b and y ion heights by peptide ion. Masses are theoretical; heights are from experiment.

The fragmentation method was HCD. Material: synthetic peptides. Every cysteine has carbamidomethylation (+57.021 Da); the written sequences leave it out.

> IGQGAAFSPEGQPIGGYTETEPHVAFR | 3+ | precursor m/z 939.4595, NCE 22
pk 299.17 55 b3
pk 363.71 53 y6^2
pk 393.22 37 y3
pk 427.23 129 b5
pk 498.27 153 b6
pk 645.34 152 b7
pk 703.84 38 y12^2
pk 726.40 211 y6
pk 732.35 313 y13^2
pk 732.37 313 b8
pk 837.42 585 y15^2
pk 929.96 445 y17^2
pk 1043.01 999 y19^2
pk 1085.54 54 y9
pk 1086.52 758 y20^2
pk 1143.54 251 b12
pk 1160.06 644 y21^2
pk 1186.59 54 y10
pk 1195.57 532 y22^2
pk 1259.60 268 y24^2
pk 1353.68 50 b14
pk 1463.69 117 y13

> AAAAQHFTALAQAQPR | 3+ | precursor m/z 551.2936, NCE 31
pk 143.08 383 b2
pk 175.12 143 y1
pk 214.12 138 b3
pk 272.17 384 y2
pk 335.69 99 y6^2
pk 399.70 85 b8^2
pk 400.23 271 y3
pk 435.22 107 b9^2
pk 471.27 929 y4
pk 478.27 64 y9^2
pk 491.76 155 b10^2
pk 527.28 132 b11^2
pk 550.27 94 b6
pk 599.33 999 y5
pk 620.33 155 y11^2
pk 670.36 981 y6
pk 684.36 197 y12^2
pk 697.34 113 b7
pk 719.88 112 y13^2
pk 755.40 521 y14^2
pk 783.45 187 y7
pk 790.92 129 y15^2
pk 798.39 248 b8
pk 854.48 135 y8
pk 869.43 519 b9
pk 955.53 161 y9
pk 982.51 247 b10
pk 1053.55 98 b11
pk 1102.60 123 y10

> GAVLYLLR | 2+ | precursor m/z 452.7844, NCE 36
pk 129.07 98 b2
pk 175.12 388 y1
pk 228.13 338 b3
pk 282.68 4 y4^2
pk 288.20 111 y2
pk 341.22 14 b4
pk 401.29 260 y3
pk 564.35 999 y4
pk 677.43 798 y5
pk 776.50 131 y6

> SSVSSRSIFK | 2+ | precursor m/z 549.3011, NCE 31
pk 147.11 494 y1
pk 175.07 287 b2
pk 274.14 29 b3
pk 294.18 449 y2
pk 346.17 17 b7^2
pk 361.17 31 b4
pk 412.73 157 y7^2
pk 462.27 515 y8^2
pk 494.30 22 y4
pk 505.79 402 y9^2
pk 604.30 32 b6
pk 650.40 27 y5
pk 691.34 137 b7
pk 737.43 188 y6
pk 804.42 755 b8
pk 824.46 999 y7
pk 923.53 462 y8
pk 951.49 728 b9
pk 1010.56 21 y9

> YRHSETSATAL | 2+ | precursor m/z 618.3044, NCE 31
pk 132.10 404 y1
pk 203.14 868 y2
pk 387.68 566 b6^2
pk 431.20 750 b7^2
pk 466.71 613 b8^2
pk 517.24 999 b9^2
pk 552.76 892 b10^2
pk 673.31 562 b5
pk 932.42 972 b8
pk 1033.47 671 b9

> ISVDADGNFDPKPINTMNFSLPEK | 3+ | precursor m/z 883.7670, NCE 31
pk 147.11 143 y1
pk 187.11 113 y3^2
pk 201.12 541 b2
pk 373.21 999 y3
pk 415.22 101 b4
pk 486.29 92 y4
pk 573.32 90 y5
pk 695.86 233 y12^2
pk 808.43 583 y14^2
pk 834.44 146 y7
pk 865.94 78 y15^2
pk 965.45 109 b18^2
pk 1025.01 145 y18^2
pk 1082.52 179 y19^2
pk 1118.04 145 y20^2
pk 1175.55 254 y21^2
pk 1180.57 158 y10
pk 1225.09 85 y22^2
pk 1268.60 143 y23^2
pk 1390.70 416 y12
pk 1615.85 268 y14

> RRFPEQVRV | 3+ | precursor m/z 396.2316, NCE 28
pk 118.09 294 y1
pk 157.11 337 b2^2
pk 230.64 140 b3^2
pk 274.19 188 y2
pk 313.21 99 b2
pk 343.69 484 b5^2
pk 364.21 193 y6^2
pk 373.26 547 y3
pk 407.72 606 b6^2
pk 457.25 351 b7^2
pk 501.31 999 y4
pk 515.79 120 y8^2
pk 630.36 398 y5
pk 727.41 509 y6
pk 874.48 174 y7